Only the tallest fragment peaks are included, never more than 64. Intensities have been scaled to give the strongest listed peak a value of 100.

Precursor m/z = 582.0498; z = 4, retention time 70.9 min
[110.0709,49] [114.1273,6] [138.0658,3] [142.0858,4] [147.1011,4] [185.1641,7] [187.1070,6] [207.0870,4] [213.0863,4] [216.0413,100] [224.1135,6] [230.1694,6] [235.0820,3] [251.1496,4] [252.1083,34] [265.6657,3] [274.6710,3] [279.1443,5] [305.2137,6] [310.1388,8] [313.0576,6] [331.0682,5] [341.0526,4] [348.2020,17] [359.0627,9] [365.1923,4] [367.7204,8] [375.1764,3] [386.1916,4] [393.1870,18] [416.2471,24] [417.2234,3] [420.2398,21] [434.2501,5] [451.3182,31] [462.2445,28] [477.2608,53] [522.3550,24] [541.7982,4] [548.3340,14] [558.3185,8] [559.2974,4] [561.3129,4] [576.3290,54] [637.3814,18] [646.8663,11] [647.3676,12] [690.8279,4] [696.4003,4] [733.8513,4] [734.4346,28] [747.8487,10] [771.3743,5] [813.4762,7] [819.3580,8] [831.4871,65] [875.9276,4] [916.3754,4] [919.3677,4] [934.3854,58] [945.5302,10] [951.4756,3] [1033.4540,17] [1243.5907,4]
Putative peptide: (tmtpro)-DGVY(ph)DVPLHNPPDAK(tmtpro) (prob. 0.99)
Modifications: a TMTpro tag on the N-terminus, phosphorylation on Y4 and a TMTpro tag on K15
Formula: C89[13C]14H160N21[15N]4O33P
Mass error: +0.1 ppm
Backbone bonds with an ion: 13 of 14
From protein: Enhancer of filamentation 1 (NEDD9, Q14511)
Protein positions: 342-356
Ion assignments:
mz,ion
216.04,imm. Y(ph)
831.49,y5
934.39,b5
576.33,b3
477.26,b2
110.07,imm. H
252.11,internal-HN
451.32,y1
734.43,y4
462.24,internal-PLHN
416.25,y5^2+
522.36,y2
420.24,b1
637.38,y3
348.20,internal-PLH
1033.45,b6
548.33,a3
647.37,y9^2+ iso1
646.87,y9^2+
747.85,b10^2+
945.53,y6
359.06,internal-Y(ph)D
819.36,b4
558.32,b3-H2O
367.72,y4^2+
310.14,internal-PPD
813.48,y5-H2O
224.11,internal-HN-CO
305.21,cleaved tag
331.07,internal-Y(ph)D-CO
251.15,internal-LH
690.83,b9^2+
365.19,internal-LHN
1243.59,b8
916.38,b5-H2O
541.80,y7^2+
213.09,internal-PD
559.30,internal-PLHNP
696.40,y10^2+

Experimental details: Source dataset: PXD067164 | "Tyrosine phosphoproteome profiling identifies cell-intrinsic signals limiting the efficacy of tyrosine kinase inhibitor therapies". Material from Homo sapiens was analysed. Tyrosine phosphoproteome profiling of tyrosine kinase-driven non-small cell lung cancer cell lines that are tolerant or sensitive to genotype-matched kinase inhibitors (MET, ALK, EGFR), comparing basal and inhibitor-treated phosphotyrosine signaling. Each run is one TMTpro multiplex combining several cell lines and treatment conditions for one driver kinase. The sample: material: cultured cancer cells; medium: RPMI-1640 with 10% FBS; extract: phosphotyrosine peptide immunoprecipitation then Fe-NTA enrichment. Proteins were proteolysed with trypsin. Spectra were recorded on Orbitrap Exploris 480 using HCD fragmentation.